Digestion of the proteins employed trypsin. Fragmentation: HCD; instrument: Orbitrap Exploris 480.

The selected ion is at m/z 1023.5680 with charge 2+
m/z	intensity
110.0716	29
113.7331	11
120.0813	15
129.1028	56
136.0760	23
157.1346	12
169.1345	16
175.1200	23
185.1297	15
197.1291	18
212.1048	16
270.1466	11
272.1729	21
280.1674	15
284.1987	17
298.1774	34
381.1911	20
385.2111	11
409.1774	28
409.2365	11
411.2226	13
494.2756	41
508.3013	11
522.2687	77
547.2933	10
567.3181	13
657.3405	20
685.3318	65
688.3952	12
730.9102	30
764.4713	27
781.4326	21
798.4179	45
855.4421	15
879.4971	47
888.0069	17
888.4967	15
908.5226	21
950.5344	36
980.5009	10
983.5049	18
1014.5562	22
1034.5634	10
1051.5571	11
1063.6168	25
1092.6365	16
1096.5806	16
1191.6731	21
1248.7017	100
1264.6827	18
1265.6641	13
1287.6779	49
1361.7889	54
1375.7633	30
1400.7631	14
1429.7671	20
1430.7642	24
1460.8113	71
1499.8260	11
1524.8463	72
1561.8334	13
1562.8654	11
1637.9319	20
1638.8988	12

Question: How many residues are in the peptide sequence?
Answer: Number of residues: 18.

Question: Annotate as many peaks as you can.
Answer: 175.1200 is y1 | 764.4713 is y6 | 879.4971 is y7 | 950.5344 is y8 | 1063.6168 is y9 | 1191.6731 is y10 | 1248.7017 is y11 | 1361.7889 is y12 | 1524.8463 is y13 | 1637.9319 is y14 | 888.0069 is y15^2 | 522.2687 is b5 | 685.3318 is b6 | 798.4179 is b7 | 855.4421 is b8 | 983.5049 is b9 | 1096.5806 is b10 | 129.1028 is a2 | 494.2756 is a5 | 657.3405 is a6 | 1014.5562 is precursor-H2O^2 | 157.1346 is int(IA-CO) | 185.1297 is int(IA) | 110.0716 is immonium H | 136.0760 is immonium Y

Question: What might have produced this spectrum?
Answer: VGDHLYLGQIADTYLVLR, probability 0.90
Probable second peptide in the scan: SSLPVTPVGDALGMLVVHPR [z=2] - 272.1729 is y2 | 385.2111 is b4 | 508.3013 is y4 | 908.5226 is y8 | 1092.6365 is y10 | 1264.6827 is y12 | 1460.8113 is y14